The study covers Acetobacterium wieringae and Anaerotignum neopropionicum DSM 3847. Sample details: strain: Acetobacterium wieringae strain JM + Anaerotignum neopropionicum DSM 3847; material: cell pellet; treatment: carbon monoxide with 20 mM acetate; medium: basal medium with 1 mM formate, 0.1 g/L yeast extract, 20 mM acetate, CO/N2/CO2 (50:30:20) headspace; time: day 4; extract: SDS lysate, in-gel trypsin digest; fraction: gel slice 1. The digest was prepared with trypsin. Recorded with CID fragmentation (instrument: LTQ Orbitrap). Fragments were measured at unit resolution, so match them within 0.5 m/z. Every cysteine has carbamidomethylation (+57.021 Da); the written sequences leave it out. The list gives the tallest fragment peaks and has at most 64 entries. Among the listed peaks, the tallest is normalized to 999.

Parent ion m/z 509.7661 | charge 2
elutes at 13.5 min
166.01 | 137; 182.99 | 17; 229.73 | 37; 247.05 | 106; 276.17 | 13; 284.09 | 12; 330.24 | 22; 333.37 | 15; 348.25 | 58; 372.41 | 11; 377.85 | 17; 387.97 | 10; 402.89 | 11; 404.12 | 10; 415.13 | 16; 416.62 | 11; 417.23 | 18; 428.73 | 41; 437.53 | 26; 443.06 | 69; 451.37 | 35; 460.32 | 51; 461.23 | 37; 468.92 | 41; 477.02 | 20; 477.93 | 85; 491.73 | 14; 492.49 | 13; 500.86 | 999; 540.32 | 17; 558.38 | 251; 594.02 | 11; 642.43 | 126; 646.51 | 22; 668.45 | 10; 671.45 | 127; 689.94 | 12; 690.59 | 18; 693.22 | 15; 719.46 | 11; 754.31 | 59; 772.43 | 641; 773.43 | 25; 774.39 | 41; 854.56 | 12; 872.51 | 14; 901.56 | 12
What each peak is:
558.38  y_6
671.45  y_7
772.43  y_8
460.32  y_9(2+)
247.05  b_2
348.25  b_3
754.31  y_8-H2O
451.37  y_9-H2O(2+)
330.24  b_3-H2O
443.06  b_4-H2O
500.86  precursor-H2O(2+)
773.43  y_8 iso1
ID: VM[+15.9949]TIGPAGEK
Estimated confidence: 99%
Theoretical neutral mass: 1017.5165 Da
Share of listed intensity explained: 72%
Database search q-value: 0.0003
From protein: Aldehyde ferredoxin oxidoreductase family protein (FXB42_01365, A0A5D0WVH4)
Species: Acetobacterium wieringae
Precursor neutral mass: 1017.518 Da